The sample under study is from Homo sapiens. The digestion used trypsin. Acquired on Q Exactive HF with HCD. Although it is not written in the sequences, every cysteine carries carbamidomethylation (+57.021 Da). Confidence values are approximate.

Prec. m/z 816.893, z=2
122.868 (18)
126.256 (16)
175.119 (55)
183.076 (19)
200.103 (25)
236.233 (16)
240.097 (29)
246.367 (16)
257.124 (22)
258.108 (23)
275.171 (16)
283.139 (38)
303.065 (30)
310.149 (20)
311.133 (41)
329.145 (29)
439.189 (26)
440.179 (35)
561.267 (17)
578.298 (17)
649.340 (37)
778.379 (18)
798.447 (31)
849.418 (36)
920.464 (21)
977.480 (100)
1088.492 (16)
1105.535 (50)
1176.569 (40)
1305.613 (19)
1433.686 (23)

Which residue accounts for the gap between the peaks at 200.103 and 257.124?
Taking the difference yields 57.021, in agreement with glycine (G), residue mass 57.021.

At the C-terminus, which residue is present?
Arginine (R).

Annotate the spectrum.
175.119 is y1 +R | 578.298 is y4 +FQQ | 649.340 is y5 +A | 778.379 is y6 +E | 849.418 is y7 +A | 920.464 is y8 +A | 977.480 is y9 +G | 1105.535 is y10 +Q | 1176.569 is y11 +A | 1305.613 is y12 +E | 1433.686 is y14 +GA | 200.103 is b2 +QA | 257.124 is b3 +G | 561.267 is y4-NH3 | 1088.492 is y10-NH3 | 183.076 is b2-NH3 | 240.097 is b3-NH3 | 310.149 is b4-H2O | 311.133 is b4-NH3 | 439.189 is b5-H2O | 440.179 is b5-NH3 | 258.108 is int(GAE) | 329.145 is int(EAQ)

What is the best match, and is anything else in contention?
QAGAEAQGAAEAFQQR (prob. 0.99)

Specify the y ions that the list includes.
y1, y4, y5, y6, y7, y8, y9, y10, y11, y12 and y14.

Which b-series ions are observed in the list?
b2 and b3.